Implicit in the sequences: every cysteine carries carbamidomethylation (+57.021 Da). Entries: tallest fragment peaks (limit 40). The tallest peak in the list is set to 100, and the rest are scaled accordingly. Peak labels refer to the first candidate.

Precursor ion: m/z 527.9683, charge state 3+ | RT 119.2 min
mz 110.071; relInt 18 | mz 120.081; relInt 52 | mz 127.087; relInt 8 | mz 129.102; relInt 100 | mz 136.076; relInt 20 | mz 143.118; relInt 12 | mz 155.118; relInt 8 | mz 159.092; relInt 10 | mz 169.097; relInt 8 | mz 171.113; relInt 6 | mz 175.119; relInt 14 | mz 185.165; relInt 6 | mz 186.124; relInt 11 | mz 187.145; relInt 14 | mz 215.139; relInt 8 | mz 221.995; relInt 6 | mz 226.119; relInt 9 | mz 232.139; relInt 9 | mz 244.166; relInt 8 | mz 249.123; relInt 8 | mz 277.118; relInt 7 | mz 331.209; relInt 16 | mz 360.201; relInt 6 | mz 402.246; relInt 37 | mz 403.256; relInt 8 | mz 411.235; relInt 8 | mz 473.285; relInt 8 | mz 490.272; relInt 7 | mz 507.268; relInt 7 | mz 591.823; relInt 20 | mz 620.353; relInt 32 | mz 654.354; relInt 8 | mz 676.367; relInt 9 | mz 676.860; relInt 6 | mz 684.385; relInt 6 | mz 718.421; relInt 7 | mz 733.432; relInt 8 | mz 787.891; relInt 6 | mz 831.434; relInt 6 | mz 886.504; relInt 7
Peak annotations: [(110.071, "immonium H"), (120.081, "immonium F"), (175.119, "y1"), (187.145, "a2"), (215.139, "b2"), (244.166, "a3"), (490.272, "y13+++"), (507.268, "y4"), (591.823, "y10++"), (620.353, "y5"), (684.385, "y12++"), (733.432, "y6")]
Proposed sequence: LTGKPNTHILNFAR [highly likely, 90%]
Mods: none | Elemental formula: C71H116N22O19 | Precursor error: +2.8 ppm | Share of listed intensity explained: 35% | Bond coverage: 7 of 13 | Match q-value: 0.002 | From protein: Pyruvate formate-lyase-activating enzyme (pflA, Q99WZ6) | Protein positions: 146-159 | Species: Staphylococcus aureus | Observed mass: 1580.883 Da | Stretches of unproven order: G3-K4, P5-H8, N11-A13

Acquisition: The sample originates from Staphylococcus aureus. Experimental condition: material: cytoplasmic proteins; method: label-free nanoLC-MS/MS. Protease used: trypsin.